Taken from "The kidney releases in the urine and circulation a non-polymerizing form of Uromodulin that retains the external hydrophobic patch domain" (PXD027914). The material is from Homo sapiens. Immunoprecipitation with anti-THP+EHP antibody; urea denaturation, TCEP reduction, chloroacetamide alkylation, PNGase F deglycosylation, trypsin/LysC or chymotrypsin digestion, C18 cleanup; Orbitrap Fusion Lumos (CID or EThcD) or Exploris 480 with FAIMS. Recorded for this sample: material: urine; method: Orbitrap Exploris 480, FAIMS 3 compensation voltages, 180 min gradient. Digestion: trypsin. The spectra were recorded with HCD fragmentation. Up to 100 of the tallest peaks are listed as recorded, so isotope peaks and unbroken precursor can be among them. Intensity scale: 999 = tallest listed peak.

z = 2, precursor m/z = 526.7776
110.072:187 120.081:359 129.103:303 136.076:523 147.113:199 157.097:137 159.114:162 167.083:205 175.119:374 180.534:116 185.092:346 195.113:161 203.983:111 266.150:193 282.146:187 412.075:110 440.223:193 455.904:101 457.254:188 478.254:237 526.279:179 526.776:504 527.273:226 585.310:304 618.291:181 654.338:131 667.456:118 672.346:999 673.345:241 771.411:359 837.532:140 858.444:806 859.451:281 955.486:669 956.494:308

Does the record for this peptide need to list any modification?
No, there is none to report.

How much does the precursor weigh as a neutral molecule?
The neutral mass is 1051.541 Da, from (m/z − 1.00728) × 2.

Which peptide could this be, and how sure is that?
PPSVSGAPGQR (high, 99%)

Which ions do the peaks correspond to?
| m/z | ion |
|---|---|
| 157.097 | PS-CO internal |
| 167.083 | PS-H2O internal |
| 175.119 | y1+ |
| 185.092 | PS internal |
| 195.113 | b2+ |
| 282.146 | b3+ |
| 440.223 | y4-NH3+ |
| 457.254 | y4+ |
| 478.254 | y10++ |
| 526.776 | p++ |
| 527.273 | p++ isotope |
| 585.310 | y6+ |
| 654.338 | y7-H2O+ |
| 672.346 | y7+ |
| 673.345 | y7+ isotope |
| 771.411 | y8+ |
| 858.444 | y9+ |
| 859.451 | y9+ isotope |
| 955.486 | y10+ |
| 956.494 | y10+ isotope |